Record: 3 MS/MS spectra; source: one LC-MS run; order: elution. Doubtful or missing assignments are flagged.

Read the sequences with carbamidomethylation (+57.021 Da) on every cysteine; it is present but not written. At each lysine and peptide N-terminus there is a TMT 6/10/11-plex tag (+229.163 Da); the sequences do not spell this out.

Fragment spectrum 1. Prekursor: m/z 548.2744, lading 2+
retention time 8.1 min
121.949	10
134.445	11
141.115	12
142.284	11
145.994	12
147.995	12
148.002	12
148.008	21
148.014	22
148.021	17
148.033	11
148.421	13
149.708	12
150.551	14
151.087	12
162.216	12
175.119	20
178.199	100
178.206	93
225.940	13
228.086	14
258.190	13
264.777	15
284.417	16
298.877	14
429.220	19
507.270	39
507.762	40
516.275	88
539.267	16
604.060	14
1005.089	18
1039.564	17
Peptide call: unidentified

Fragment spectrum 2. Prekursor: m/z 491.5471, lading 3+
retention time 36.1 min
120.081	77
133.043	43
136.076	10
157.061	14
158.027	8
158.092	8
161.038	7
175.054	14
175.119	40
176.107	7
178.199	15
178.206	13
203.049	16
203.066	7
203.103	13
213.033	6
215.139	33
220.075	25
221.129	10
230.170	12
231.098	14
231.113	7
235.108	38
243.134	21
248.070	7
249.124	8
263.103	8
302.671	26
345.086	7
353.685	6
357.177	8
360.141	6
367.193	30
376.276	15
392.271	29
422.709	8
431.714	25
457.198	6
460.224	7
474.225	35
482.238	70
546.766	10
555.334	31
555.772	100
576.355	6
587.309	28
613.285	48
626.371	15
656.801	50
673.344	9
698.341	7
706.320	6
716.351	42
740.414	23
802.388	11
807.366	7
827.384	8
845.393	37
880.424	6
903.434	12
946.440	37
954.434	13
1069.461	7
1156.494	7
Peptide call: none found

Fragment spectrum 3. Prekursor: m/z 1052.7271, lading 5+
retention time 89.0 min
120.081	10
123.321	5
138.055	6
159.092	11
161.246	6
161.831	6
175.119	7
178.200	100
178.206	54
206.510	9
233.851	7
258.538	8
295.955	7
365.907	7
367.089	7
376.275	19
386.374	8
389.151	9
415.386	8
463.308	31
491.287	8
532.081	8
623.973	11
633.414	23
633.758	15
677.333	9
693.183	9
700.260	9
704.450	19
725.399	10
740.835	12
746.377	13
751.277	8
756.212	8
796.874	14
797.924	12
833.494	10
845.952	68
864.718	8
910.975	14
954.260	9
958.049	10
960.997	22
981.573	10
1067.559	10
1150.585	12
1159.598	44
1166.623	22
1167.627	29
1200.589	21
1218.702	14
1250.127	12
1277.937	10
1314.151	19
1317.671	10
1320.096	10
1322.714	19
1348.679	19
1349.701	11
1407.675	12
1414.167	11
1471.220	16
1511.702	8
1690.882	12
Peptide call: no reliable match

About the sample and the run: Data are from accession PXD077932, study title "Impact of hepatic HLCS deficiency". The sample under study is from Mus musculus. Sample conditions: run type: fraction series; material: liver; genotype: Hlcs floxed; time: 24 h fasted; tmt mix: eGFP-injected control and iCre-injected Hlcs liver knockout; fraction: 23. Enzyme: trypsin. Measured on Orbitrap Fusion Lumos (HCD).